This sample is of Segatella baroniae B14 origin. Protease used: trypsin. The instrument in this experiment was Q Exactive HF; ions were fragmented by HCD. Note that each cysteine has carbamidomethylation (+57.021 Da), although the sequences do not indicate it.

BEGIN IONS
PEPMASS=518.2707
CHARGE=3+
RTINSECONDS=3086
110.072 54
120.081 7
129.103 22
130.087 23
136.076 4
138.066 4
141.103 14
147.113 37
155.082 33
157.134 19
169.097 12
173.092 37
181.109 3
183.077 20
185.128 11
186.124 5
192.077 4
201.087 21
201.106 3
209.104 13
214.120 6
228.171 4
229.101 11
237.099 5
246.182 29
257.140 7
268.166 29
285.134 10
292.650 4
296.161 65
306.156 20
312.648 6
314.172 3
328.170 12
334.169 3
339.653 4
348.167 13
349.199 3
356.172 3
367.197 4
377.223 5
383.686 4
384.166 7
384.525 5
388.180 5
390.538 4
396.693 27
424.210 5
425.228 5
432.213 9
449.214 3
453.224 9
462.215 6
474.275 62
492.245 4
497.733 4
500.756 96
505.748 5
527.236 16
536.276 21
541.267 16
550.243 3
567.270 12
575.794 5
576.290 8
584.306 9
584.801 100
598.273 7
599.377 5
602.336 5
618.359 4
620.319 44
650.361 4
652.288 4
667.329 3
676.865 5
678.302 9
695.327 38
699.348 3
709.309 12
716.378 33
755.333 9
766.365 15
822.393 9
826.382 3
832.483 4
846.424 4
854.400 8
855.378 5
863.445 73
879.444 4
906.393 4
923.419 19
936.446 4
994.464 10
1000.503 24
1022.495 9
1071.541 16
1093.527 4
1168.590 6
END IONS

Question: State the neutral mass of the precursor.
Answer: Using (m/z − 1.00728) × 3, the mass is 1551.790 Da.

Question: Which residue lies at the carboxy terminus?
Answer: K = lysine.

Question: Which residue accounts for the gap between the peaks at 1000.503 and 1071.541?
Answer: The distance between the peaks is 71.038, which fits the residue mass of alanine (A), 71.037.

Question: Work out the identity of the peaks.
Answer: 147.113 (y1 +K), 246.182 (y2 +V), 377.223 (y3 +M), 474.275 (y4 +P), 602.336 (y5 +Q), 716.378 (y6 +N), 863.445 (y7 +F), 1000.503 (y8 +H), 500.756 (y8^2), 1071.541 (y9 +A), 536.276 (y9^2), 1168.590 (y10 +P), 584.801 (y10^2), 620.319 (y11^2 +A), 676.865 (y12^2 +L), 201.087 (b2 +EA), 314.172 (b3 +L), 129.103 (y1-H2O), 130.087 (y1-NH3), 228.171 (y2-H2O), 699.348 (y6-NH3), 846.424 (y7-NH3), 492.245 (y8-NH3^2), 576.290 (y10-NH3^2), 183.077 (b2-H2O), 296.161 (b3-H2O), 367.197 (b4-H2O), 173.092 (a2), 141.103 (AP-CO internal), 157.134 (AL-CO internal), 169.097 (AP internal), 181.109 (AH-CO internal), 185.128 (AL internal), 201.106 (PM-CO internal), 209.104 (AH internal), 229.101 (PM internal), 257.140 (HF-CO internal), 285.134 (HF internal), 306.156 (PAH internal), 328.170 (PMV internal), 356.172 (AHF internal), 453.224 (PAHF internal), 527.236 (HFNQ internal), 567.270 (PAHFN internal), 695.327 (PAHFNQ internal), 110.072 (imm H), 120.081 (imm F)

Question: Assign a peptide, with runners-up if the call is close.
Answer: EALAPAHFNQPMVK
Conf.: confident
Alternatives: none found

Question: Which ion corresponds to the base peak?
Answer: m/z 584.801 represents y10^2, namely the last 10 residues (PAHFNQPMVK), charge 2+.

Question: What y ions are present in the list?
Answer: y1, y2, y3, y4, y5, y6, y7, y8, y9, y10, y11 and y12.

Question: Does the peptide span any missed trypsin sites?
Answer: It has none.